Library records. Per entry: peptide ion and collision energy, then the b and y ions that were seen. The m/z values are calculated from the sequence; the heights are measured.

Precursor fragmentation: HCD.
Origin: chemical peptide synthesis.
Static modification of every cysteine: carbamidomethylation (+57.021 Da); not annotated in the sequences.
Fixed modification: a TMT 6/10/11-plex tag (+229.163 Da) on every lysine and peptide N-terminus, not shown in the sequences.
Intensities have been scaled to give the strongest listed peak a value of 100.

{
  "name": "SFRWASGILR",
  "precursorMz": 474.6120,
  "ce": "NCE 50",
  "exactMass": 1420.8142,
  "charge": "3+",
  "mz": [175.1190,288.2030,310.6895,317.2022,401.2871,403.7292,439.2477,458.3085,464.2707,482.7637,511.2745,545.3406,616.3777,620.3718,802.4570,877.4882,964.5202,1021.5417],
  "intensity": [100,13,15,60,3,3,3,13,25,4,6,22,22,3,13,3,1,3],
  "ann": ["y(1)","y(2)","b(3)^2","b(1)","y(3)","b(4)^2","b(5)^2","y(4)","b(2)","b(6)^2","b(7)^2","y(5)","y(6)","b(3)","y(7)","b(5)","b(6)","b(7)"]
}

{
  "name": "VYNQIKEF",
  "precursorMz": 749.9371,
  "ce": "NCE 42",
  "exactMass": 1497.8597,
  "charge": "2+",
  "mz": [329.2386,492.3019,602.8763,606.3448,652.3867,667.3976,734.4034,765.4708,847.4875,893.5294,1007.5723,1170.6356],
  "intensity": [100,40,12,46,49,6,67,22,26,8,11,14],
  "ann": ["b(1)","b(2)","b(6)^2","b(3)","y(3)","b(7)^2","b(4)","y(4)","b(5)","y(5)","y(6)","y(7)"]
}

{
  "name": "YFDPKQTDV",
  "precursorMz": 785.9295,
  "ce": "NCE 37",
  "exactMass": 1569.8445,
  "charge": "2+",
  "mz": [393.2336,540.3019,555.3234,619.3527,655.3289,669.8765,727.3900,819.4774,916.5301,1031.5570,1178.6255],
  "intensity": [24,10,5,8,100,3,26,4,61,4,4],
  "ann": ["b(1)","b(2)","b(5)^2","b(6)^2","b(3)","b(7)^2","b(8)^2","y(5)","y(6)","y(7)","y(8)"]
}

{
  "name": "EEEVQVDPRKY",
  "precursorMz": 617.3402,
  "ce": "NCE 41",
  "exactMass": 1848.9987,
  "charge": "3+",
  "mz": [182.0812,348.2237,359.2128,396.7501,488.2554,539.3391,617.2980,716.3664,792.4929,844.4250,943.4934,1058.5204],
  "intensity": [1,1,10,100,14,14,37,16,5,14,3,15],
  "ann": ["y(1)","y(3)^2","b(1)","y(4)^2","b(2)","y(2)","b(3)","b(4)","y(4)","b(5)","b(6)","b(7)"]
}